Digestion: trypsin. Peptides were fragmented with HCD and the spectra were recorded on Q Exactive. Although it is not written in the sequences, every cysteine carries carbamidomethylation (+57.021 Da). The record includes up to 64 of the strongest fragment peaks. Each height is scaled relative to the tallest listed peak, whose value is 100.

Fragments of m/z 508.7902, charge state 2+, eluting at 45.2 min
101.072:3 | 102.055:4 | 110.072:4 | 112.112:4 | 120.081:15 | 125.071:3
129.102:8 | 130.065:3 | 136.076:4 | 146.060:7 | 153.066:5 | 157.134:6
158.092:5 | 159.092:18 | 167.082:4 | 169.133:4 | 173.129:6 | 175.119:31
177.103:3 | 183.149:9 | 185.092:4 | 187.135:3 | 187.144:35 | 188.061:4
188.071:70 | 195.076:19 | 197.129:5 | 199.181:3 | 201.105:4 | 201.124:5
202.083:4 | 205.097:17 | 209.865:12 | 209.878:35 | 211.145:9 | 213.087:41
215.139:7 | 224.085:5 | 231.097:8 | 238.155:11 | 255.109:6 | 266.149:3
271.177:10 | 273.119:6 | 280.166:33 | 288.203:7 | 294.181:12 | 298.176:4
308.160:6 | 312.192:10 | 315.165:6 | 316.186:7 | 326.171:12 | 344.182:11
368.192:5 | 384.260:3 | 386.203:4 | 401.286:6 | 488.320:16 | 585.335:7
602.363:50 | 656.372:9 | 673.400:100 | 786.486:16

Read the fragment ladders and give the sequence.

At charge 2+, a precursor m/z of 508.7902 gives a neutral mass of 1015.566 Da.

Take water plus a proton (19.018) as the start and read the y series from the C-terminus:
y1 175.119: +156.101 = R
y2 288.203: +113.084 = L/I
y3 401.286: +113.083 = L/I
y4 488.320: +87.034 = S
y5 602.363: +114.043 = N
y6 673.400: +71.037 = A
y7 786.486: +113.086 = L/I
Subtracting the last y ion from MH+: 230.09 = tentatively E + T, order unknown

b-ion ladder, read starting at the N-terminus, from a single proton (1.007):
b2 231.097: +230.090 = tentatively E + T, or M + V, order unknown
b3 344.182: +113.085 = L/I

Sequence with mass gaps: [230.090 Da]LANSLLR. L = Leu or Ile.

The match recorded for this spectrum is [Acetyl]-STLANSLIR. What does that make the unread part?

[Acetyl]-ST accounts for the 230.090 gap (calc. 230.090).
The peptide's calculated mass is 1015.566 Da.

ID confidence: 99%
Peak assignments:
102.055,a1
158.092,y1-NH3
173.129,int(SL-CO)
175.119,y1
187.144,int(TL-CO)
197.129,int(TL-H2O)
201.124,int(SL)
202.083,int(NS)
213.087,b2-H2O
215.139,int(TL)
231.097,b2
255.109,int(ANS-H2O)
271.177,y2-NH3
273.119,int(ANS)
288.203,y2
315.165,int(NSL)
316.186,a3
326.171,b3-H2O
344.182,b3
384.260,y3-NH3
386.203,int(LANS)
401.286,y3
488.320,y4
585.335,y5-NH3
602.363,y5
656.372,y6-NH3
673.400,y6
786.486,y7